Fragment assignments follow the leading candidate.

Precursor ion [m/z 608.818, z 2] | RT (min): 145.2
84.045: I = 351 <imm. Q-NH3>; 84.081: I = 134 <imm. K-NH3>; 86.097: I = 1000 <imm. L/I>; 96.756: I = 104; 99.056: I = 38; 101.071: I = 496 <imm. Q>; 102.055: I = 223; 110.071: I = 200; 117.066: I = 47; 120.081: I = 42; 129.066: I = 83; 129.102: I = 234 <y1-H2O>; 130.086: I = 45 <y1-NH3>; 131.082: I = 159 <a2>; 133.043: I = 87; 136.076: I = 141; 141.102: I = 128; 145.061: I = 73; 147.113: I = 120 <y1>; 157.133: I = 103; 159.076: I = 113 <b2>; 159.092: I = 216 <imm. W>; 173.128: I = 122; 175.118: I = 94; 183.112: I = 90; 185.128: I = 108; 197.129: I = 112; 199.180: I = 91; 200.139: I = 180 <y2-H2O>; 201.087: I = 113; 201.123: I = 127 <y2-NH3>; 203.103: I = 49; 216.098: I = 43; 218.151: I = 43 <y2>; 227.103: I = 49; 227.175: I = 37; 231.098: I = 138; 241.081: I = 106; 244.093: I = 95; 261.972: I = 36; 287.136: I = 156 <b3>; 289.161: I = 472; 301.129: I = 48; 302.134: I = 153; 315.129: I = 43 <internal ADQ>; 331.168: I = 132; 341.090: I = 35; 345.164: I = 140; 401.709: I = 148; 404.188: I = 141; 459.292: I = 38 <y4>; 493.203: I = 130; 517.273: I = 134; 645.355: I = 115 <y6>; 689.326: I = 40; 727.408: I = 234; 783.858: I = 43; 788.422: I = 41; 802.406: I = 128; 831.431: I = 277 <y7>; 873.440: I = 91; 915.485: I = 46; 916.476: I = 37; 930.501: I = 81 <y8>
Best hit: SAQVWADQLAK (very strong)
Modifications: none
Molecular formula: C54H85N15O17
Calculated monoisotopic mass: 1215.6248 Da
Neutral mass: 1215.621 Da
Residues the ladder does not order: S1-A2, A6-D7, Q8-L9

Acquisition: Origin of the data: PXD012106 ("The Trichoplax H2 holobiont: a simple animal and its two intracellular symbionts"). Sample from Trichoplax sp. H2. Experimental condition: material: whole animals. Digest: trypsin. Peptides were fragmented with HCD and the spectra were recorded on Q Exactive.